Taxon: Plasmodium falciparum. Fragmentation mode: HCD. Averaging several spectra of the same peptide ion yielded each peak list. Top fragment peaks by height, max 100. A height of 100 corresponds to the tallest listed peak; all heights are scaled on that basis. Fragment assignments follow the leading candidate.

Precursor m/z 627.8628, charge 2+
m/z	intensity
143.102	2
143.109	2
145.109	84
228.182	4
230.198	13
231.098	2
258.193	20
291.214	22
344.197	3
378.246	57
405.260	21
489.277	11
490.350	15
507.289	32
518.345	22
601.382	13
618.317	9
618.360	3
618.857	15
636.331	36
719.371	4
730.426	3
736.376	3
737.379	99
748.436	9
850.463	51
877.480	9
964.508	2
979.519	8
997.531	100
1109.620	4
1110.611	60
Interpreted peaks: 145.109 [whole tag], 230.198 [a1], 231.098 [internal-TE], 258.193 [b1], 291.214 [y1], 378.246 [y2], 405.260 [b2], 489.277 [y3-H2O], 490.350 [a3], 507.289 [y3], 518.345 [b3], 601.382 [b4-H2O], 618.317 [y4-H2O], 618.857 [precursor-H2O++], 636.331 [y4], 719.371 [y5-H2O], 730.426 [b5-H2O], 737.379 [y5], 748.436 [b5], 850.463 [y6], 877.480 [b6], 964.508 [b7], 979.519 [y7-H2O], 997.531 [y7]
Best match: [+144.1021]-IFLTEESK[+144.1021]
Match confidence: 0.99
Modifications: an iTRAQ 4-plex tag on the N-terminus and an iTRAQ 4-plex tag on K8
Bonds covered: 7 of 7